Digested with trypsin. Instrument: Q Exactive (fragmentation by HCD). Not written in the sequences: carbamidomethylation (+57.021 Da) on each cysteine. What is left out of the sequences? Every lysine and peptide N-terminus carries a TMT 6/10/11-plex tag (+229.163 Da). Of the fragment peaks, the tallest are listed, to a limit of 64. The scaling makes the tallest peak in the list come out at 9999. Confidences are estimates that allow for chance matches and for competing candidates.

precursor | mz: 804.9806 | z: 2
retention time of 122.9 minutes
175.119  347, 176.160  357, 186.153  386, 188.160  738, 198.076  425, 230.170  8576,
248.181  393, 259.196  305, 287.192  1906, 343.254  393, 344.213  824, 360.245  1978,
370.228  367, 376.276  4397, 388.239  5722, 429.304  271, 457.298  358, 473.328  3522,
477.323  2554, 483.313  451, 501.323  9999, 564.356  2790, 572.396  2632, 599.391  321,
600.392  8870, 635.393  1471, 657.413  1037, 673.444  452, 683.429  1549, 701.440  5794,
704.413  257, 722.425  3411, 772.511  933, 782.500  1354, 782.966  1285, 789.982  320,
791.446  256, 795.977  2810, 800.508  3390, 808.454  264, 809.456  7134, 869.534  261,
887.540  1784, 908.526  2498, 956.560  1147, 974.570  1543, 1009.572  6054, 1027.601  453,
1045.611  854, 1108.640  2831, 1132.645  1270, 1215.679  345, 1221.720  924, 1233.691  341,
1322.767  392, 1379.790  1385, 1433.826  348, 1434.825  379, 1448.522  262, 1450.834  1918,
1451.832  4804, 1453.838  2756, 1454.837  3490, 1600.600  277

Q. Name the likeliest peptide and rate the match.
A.
* GTLVTVSSASTK (99%)

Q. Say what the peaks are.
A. 230.170: whole tag, 259.196: a1, 287.192: b1, 360.245: a2, 370.228: b2-H2O, 376.276: y1, 388.239: b2, 473.328: a3, 477.323: y2, 483.313: b3-H2O, 501.323: b3, 564.356: y3, 572.396: a4, 600.392: b4, 635.393: y4, 673.444: a5, 683.429: b5-H2O, 701.440: b5, 704.413: y5-H2O, 722.425: y5, 772.511: a6, 782.500: b6-H2O, 791.446: y6-H2O, 795.977: parent-H2O++, 800.508: b6, 809.456: y6, 869.534: b7-H2O, 887.540: b7, 908.526: y7, 956.560: b8-H2O, 974.570: b8, 1009.572: y8, 1027.601: b9-H2O, 1045.611: b9, 1108.640: y9, 1132.645: b10, 1215.679: b11-H2O, 1221.720: y10, 1233.691: b11, 1322.767: y11

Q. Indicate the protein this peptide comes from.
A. Immunoglobulin gamma-1 heavy chain (P0DOX5), residues 112 to 123.

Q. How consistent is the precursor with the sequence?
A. Since the calculated m/z is 804.9823, the error works out to -2.1 ppm.

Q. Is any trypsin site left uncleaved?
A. No missed cleavages.

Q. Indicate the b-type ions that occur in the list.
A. b1, b2, b3, b4, b5, b6, b7, b8, b9, b10 and b11.